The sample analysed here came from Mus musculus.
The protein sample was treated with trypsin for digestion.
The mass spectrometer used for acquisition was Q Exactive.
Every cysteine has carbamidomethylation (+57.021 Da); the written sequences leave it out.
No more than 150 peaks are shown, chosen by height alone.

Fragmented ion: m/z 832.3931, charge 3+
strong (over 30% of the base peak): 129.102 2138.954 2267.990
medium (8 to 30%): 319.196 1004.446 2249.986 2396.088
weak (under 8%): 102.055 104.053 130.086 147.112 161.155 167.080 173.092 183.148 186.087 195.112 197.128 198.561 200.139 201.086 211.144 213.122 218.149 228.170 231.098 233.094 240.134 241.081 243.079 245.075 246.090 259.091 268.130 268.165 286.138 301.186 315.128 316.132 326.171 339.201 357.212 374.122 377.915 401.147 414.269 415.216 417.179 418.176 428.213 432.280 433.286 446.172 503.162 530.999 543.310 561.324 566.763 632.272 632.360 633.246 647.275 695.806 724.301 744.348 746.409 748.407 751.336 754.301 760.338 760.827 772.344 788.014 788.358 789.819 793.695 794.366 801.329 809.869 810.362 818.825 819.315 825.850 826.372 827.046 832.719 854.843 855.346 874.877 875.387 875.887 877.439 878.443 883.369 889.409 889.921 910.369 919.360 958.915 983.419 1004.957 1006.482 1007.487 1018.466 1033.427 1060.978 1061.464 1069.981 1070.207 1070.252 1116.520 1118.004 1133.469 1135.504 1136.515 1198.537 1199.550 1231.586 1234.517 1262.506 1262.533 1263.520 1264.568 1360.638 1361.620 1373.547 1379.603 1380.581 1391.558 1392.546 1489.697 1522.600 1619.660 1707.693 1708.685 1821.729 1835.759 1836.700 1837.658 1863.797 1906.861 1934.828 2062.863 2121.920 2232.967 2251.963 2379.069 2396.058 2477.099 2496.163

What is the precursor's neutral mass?
The calculation (m/z − 1.00728) × 3 returns 2494.157 Da.

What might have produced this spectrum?
VKEMTERLEDEEEMNAELTAK, 99%

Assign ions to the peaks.
147.11 (y1+) | 218.15 (y2+) | 319.20 (y3+) | 432.28 (y4+) | 561.32 (y5+) | 632.36 (y6+) | 746.41 (y7+) | 877.44 (y8+) | 1006.48 (y9+) | 1264.57 (y11+) | 1379.60 (y12+) | 889.41 (y15++) | 1906.86 (y16+) | 1004.45 (y17++) | 2138.95 (y18+) | 1069.98 (y18++) | 2267.99 (y19+) | 2396.09 (y20+) | 1198.54 (y20++) | 228.17 (b2+) | 357.21 (b3+) | 1231.59 (b10+) | 1360.64 (b11+) | 1489.70 (b12+) | 809.87 (b13++) | 875.39 (b14++) | 1863.80 (b15+) | 1934.83 (b16+) | 129.10 (y1-H2O+) | 130.09 (y1-NH3+) | 200.14 (y2-H2O+) | 301.19 (y3-H2O+) | 414.27 (y4-H2O+) | 543.31 (y5-H2O+) | 2121.92 (y18-NH3+) | 1060.98 (y18-H2O++) | 1061.46 (y18-NH3++) | 2249.99 (y19-H2O+) | 2379.07 (y20-NH3+) | 211.14 (b2-NH3+) | 339.20 (b3-H2O+) | 958.92 (b16-H2O++) | 173.09 (int(TA)) | 186.09 (int(NA)) | 201.09 (int(AE)) | 231.10 (int(TE)) | 233.09 (int(MT)) | 241.08 (int(EE-H2O)) | 245.08 (int(ED)) | 246.09 (int(MN)) | 259.09 (int(EE)) | 315.13 (int(NAE)) | 415.22 (int(AELT)) | 428.21 (int(NAEL)) | 446.17 (int(EMNA)) | 503.16 (int(EDEE)) | 102.06 (E immonium) | 104.05 (M immonium) | 316.13 (int(NAE) M+1) | 433.29 (y4+ M+1) | 875.89 (b14++ M+1) | 878.44 (y8+ M+1) | 1007.49 (y9+ M+1)

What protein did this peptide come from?
Myosin-6 (Myh6, Q02566), residues 921 to 941 (not unique: other genes encoding it, 1).

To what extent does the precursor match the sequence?
The calculated m/z is 832.3928, so the error is +0.3 ppm.

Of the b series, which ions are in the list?
b2, b3, b10, b11, b12, b13, b14, b15 and b16.

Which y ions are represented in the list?
y1, y2, y3, y4, y5, y6, y7, y8, y9, y11, y12, y15, y16, y17, y18, y19 and y20.